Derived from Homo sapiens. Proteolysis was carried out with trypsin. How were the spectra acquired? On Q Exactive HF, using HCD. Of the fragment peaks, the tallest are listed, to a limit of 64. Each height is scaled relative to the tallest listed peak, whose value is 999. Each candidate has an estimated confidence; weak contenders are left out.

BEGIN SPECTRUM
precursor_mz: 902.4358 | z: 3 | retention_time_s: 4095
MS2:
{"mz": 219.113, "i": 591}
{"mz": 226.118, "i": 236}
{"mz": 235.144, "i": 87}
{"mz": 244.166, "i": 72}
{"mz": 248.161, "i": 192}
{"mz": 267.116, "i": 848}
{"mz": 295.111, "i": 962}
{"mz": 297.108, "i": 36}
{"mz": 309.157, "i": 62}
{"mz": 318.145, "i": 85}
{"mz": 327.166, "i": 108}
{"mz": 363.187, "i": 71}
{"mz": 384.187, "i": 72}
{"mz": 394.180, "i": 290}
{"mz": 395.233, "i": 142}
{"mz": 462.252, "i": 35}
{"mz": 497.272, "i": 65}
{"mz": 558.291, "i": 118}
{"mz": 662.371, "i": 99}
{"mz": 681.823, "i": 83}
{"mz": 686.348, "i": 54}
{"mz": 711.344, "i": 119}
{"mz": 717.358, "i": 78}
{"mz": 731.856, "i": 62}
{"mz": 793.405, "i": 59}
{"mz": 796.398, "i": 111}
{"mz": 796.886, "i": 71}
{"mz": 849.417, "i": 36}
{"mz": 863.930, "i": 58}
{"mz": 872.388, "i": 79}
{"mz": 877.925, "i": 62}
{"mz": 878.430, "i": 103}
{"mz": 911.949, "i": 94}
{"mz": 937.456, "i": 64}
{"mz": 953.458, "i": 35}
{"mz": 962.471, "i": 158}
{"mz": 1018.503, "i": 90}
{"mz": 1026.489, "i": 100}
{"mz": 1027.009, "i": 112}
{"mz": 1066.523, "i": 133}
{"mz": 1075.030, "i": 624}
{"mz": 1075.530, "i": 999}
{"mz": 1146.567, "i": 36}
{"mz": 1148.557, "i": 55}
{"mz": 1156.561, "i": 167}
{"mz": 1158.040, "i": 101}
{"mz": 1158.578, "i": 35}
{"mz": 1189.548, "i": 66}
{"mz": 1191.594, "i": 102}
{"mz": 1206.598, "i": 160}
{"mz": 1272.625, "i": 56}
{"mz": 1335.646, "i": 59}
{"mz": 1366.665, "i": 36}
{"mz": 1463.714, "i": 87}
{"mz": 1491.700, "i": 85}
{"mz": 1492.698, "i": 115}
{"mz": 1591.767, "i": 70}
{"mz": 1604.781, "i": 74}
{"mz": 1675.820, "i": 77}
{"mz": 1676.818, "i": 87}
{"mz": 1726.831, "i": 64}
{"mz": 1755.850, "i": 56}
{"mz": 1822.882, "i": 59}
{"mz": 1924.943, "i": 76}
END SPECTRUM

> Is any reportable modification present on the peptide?
No reportable modification.

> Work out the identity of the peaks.
y2 +TK = 248.161, y3 +F = 395.233, y4 +Y = 558.291, y5 +Q = 686.348, y6 +Y = 849.417, y8 +RW = 1191.594, y11 +NAD = 1491.700, y12 +L = 1604.781, y13 +A = 1675.820, y14 +F = 1822.882, y14 2+ = 911.949, y15 2+ +T = 962.471, y17 2+ +PQ = 1075.030, y18 2+ +Y = 1156.561, b2 +YM = 295.111, b3 +V = 394.180, y15-H2O 2+ = 953.458, y17-NH3 2+ = 1066.523, a2 = 267.116, int FA = 219.113, int PQ = 226.118, int PQT-H2O = 309.157, int PQT = 327.166, y17 2+ 13C = 1075.530, y11 13C = 1492.698, y13 13C = 1676.818

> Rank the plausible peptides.
1. YMVYPQTFALNADRWYQYFTK, 0.99

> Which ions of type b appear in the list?
b2 and b3.